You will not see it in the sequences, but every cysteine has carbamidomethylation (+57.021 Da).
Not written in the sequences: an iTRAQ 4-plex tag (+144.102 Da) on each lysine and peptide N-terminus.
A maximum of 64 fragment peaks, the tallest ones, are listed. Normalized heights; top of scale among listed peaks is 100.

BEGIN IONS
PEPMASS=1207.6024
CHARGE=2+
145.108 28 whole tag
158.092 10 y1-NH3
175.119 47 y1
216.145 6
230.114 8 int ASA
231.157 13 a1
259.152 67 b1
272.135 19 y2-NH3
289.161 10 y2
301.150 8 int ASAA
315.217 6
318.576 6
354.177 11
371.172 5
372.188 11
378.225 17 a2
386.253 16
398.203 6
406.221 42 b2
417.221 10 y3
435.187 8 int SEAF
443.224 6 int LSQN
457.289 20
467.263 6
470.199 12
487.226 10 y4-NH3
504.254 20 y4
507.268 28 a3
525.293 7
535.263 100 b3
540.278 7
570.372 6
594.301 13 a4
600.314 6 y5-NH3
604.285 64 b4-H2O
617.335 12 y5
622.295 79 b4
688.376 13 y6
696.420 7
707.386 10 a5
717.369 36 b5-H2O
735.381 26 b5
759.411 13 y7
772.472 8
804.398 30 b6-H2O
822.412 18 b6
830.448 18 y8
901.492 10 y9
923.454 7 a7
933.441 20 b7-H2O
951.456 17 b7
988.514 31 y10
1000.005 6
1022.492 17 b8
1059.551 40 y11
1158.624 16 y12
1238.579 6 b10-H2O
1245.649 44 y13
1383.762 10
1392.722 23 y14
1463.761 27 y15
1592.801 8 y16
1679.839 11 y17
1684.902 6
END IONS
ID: NFESLSEAFSVASAAAALSQNR
Certainty: secure
PTMs: only the fixed ones
Share of listed intensity explained: 87%
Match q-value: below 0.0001
From protein: Dolichyl-diphosphooligosaccharide--protein glycosyltransferase subunit 2 (Rpn2, Q9DBG6)
Position in protein: 245-266
Stretches of unproven order: none

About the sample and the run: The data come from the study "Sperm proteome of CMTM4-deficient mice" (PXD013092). Sampled organism(s): Mus musculus. The peptides come from proteins digested with trypsin. Instrument for these spectra: Q Exactive.